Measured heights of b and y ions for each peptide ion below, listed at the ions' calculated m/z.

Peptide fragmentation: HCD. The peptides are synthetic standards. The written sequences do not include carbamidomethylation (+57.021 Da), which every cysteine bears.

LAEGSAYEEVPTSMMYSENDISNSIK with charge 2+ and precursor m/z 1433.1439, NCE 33
(147.113 m/z, 13) y1
(185.128 m/z, 12) b2
(314.171 m/z, 10) b3
(347.229 m/z, 12) y3
(371.193 m/z, 10) b4
(458.225 m/z, 8) b5
(461.272 m/z, 13) y4
(529.262 m/z, 9) b6
(548.304 m/z, 45) y5
(661.388 m/z, 33) y6
(692.325 m/z, 12) b7
(776.415 m/z, 17) y7
(821.368 m/z, 17) b8
(890.458 m/z, 25) y8
(950.410 m/z, 22) b9
(1019.500 m/z, 18) y9
(1106.532 m/z, 46) y10
(1269.596 m/z, 24) y11
(1400.636 m/z, 30) y12
(1618.709 m/z, 17) y14
(1816.809 m/z, 100) y16

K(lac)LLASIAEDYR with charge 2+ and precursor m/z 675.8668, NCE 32
(175.119 m/z, 10) y1
(314.207 m/z, 61) b2
(338.182 m/z, 62) y2
(385.245 m/z, 5) b7++
(427.292 m/z, 49) b3
(453.209 m/z, 6) y3
(498.329 m/z, 5) b4
(582.252 m/z, 6) y4
(585.361 m/z, 1) b5
(653.289 m/z, 19) y5
(698.445 m/z, 1) b6
(766.373 m/z, 12) y6
(853.405 m/z, 55) y7
(924.442 m/z, 63) y8
(1013.551 m/z, 1) b9
(1037.526 m/z, 100) y9
(1150.610 m/z, 18) y10

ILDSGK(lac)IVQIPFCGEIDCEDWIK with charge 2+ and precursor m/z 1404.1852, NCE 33
(147.113 m/z, 14) y1
(227.175 m/z, 19) b2
(342.202 m/z, 15) b3
(446.276 m/z, 12) y3
(486.256 m/z, 15) b5
(561.303 m/z, 21) y4
(686.372 m/z, 100) b6
(690.346 m/z, 11) y5
(799.456 m/z, 43) b7
(898.524 m/z, 24) b8
(1026.583 m/z, 22) b9
(1139.667 m/z, 13) b10

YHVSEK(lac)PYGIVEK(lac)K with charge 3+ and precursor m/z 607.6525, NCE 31
(147.113 m/z, 85) y1
(301.130 m/z, 83) b2
(344.716 m/z, 3) y5++
(347.229 m/z, 82) y2
(400.198 m/z, 77) b3
(408.698 m/z, 2) b6++
(454.758 m/z, 4) y7++
(457.224 m/z, 10) b7++
(476.271 m/z, 25) y3
(487.230 m/z, 24) b4
(503.284 m/z, 29) y8++
(538.756 m/z, 11) b8++
(575.340 m/z, 73) y4
(616.273 m/z, 25) b5
(673.343 m/z, 17) b11++
(688.424 m/z, 17) y5
(745.445 m/z, 100) y6
(816.389 m/z, 97) b6
(908.509 m/z, 27) y7
(913.441 m/z, 4) b7
(1005.562 m/z, 24) y8
(1133.526 m/z, 10) b9

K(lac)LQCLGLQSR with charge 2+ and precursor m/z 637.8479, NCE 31
(175.119 m/z, 100) y1
(262.151 m/z, 65) y2
(314.207 m/z, 51) b2
(337.203 m/z, 1) y6++
(390.210 m/z, 74) y3
(417.219 m/z, 2) y7++
(442.266 m/z, 24) b3
(550.792 m/z, 3) b9++
(560.315 m/z, 47) y5
(673.399 m/z, 21) y6
(772.402 m/z, 2) b6
(833.430 m/z, 59) y7
(961.488 m/z, 21) y8
(1074.572 m/z, 1) y9
(1100.577 m/z, 1) b9

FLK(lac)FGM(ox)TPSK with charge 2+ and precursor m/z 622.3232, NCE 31
(147.113 m/z, 85) y1
(234.145 m/z, 18) y2
(261.160 m/z, 40) b2
(331.198 m/z, 47) y3
(333.186 m/z, 5) b5++
(392.189 m/z, 8) y7++
(432.245 m/z, 23) y4
(461.276 m/z, 59) b3
(492.247 m/z, 43) y8++
(548.789 m/z, 9) y9++
(579.281 m/z, 17) y5
(636.302 m/z, 81) y6
(783.371 m/z, 100) y7
(983.487 m/z, 63) y8
(1096.571 m/z, 7) y9
(1097.534 m/z, 1) b9

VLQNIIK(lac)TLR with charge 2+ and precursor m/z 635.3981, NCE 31
(175.119 m/z, 100) y1
(213.160 m/z, 29) b2
(288.203 m/z, 24) y2
(341.218 m/z, 18) b3
(351.729 m/z, 7) y5++
(389.251 m/z, 25) y3
(408.271 m/z, 2) y6++
(441.276 m/z, 35) b7++
(455.261 m/z, 8) b4
(465.293 m/z, 1) y7++
(568.345 m/z, 13) b5
(585.864 m/z, 4) y9++
(589.367 m/z, 36) y4
(681.429 m/z, 2) b6
(702.451 m/z, 84) y5
(815.535 m/z, 28) y6
(881.545 m/z, 21) b7
(929.578 m/z, 76) y7
(1057.636 m/z, 47) y8
(1170.720 m/z, 2) y9

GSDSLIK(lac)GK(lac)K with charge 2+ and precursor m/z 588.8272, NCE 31
(145.061 m/z, 17) b2
(147.113 m/z, 37) y1
(260.088 m/z, 7) b3
(347.120 m/z, 12) b4
(347.229 m/z, 18) y2
(359.229 m/z, 6) y5++
(387.206 m/z, 5) b7++
(404.250 m/z, 73) y3
(415.771 m/z, 2) y6++
(460.204 m/z, 22) b5
(560.316 m/z, 4) y9++
(573.288 m/z, 5) b6
(604.366 m/z, 81) y4
(717.451 m/z, 100) y5
(773.404 m/z, 3) b7
(830.535 m/z, 29) y6
(917.567 m/z, 22) y7
(1030.542 m/z, 1) b9
(1032.594 m/z, 13) y8

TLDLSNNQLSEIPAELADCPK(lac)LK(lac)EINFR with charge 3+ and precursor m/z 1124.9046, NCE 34
(175.119 m/z, 82) y1
(215.139 m/z, 31) b2
(322.187 m/z, 15) y2
(330.166 m/z, 30) b3
(436.230 m/z, 30) y3
(549.314 m/z, 23) y4
(644.867 m/z, 33) y9++
(678.357 m/z, 41) y5
(878.473 m/z, 30) y6
(991.557 m/z, 49) y7
(1086.543 m/z, 26) b10
(1288.726 m/z, 100) y9

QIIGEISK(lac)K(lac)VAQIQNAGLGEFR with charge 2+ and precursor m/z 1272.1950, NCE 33
(175.119 m/z, 27) y1
(242.150 m/z, 34) b2
(322.187 m/z, 22) y2
(355.234 m/z, 13) b3
(508.251 m/z, 20) y4
(541.298 m/z, 21) b5
(678.357 m/z, 22) y6
(749.394 m/z, 22) y7
(863.437 m/z, 20) y8
(941.530 m/z, 9) b8
(991.496 m/z, 43) y9
(1104.580 m/z, 34) y10
(1232.638 m/z, 33) y11
(1303.675 m/z, 100) y12
(1402.744 m/z, 72) y13
(1602.860 m/z, 36) y14
(1802.976 m/z, 19) y15
(1890.008 m/z, 28) y16

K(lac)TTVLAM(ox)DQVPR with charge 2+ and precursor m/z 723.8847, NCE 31
(175.119 m/z, 44) y1
(272.172 m/z, 89) y2
(302.171 m/z, 98) b2
(371.240 m/z, 14) y3
(403.219 m/z, 80) b3
(473.245 m/z, 8) y8++
(499.299 m/z, 31) y4
(502.287 m/z, 12) b4
(614.326 m/z, 19) y5
(761.361 m/z, 20) y6
(832.398 m/z, 100) y7
(945.482 m/z, 100) y8
(1044.551 m/z, 34) y9
(1145.598 m/z, 61) y10
(1246.646 m/z, 17) y11

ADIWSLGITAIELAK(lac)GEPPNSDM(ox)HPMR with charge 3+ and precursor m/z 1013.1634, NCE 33
(175.119 m/z, 73) y1
(187.071 m/z, 12) b2
(300.155 m/z, 32) b3
(403.212 m/z, 26) y3
(486.235 m/z, 12) b4
(540.271 m/z, 23) y4
(573.267 m/z, 17) b5
(599.261 m/z, 36) y10++
(687.307 m/z, 14) y5
(1091.517 m/z, 20) y19++
(1100.461 m/z, 10) y9
(1197.514 m/z, 100) y10
(1383.578 m/z, 31) y12
(1583.694 m/z, 12) y13

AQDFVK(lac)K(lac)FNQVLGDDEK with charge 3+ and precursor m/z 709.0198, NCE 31
(147.113 m/z, 56) y1
(200.103 m/z, 100) b2
(276.155 m/z, 40) y2
(315.130 m/z, 75) b3
(391.182 m/z, 30) y3
(462.198 m/z, 32) b4
(506.209 m/z, 28) y4
(561.267 m/z, 9) b5
(563.231 m/z, 41) y5
(675.838 m/z, 5) b10++
(676.315 m/z, 94) y6
(761.383 m/z, 30) b6
(775.383 m/z, 99) y7
(903.442 m/z, 6) y8
(961.499 m/z, 14) b7
(1017.485 m/z, 4) y9
(1164.553 m/z, 14) y10

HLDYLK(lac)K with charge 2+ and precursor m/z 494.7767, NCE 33
(147.113 m/z, 100) y1
(251.150 m/z, 50) b2
(347.229 m/z, 44) y2
(366.177 m/z, 31) b3
(460.313 m/z, 26) y3
(642.325 m/z, 22) b5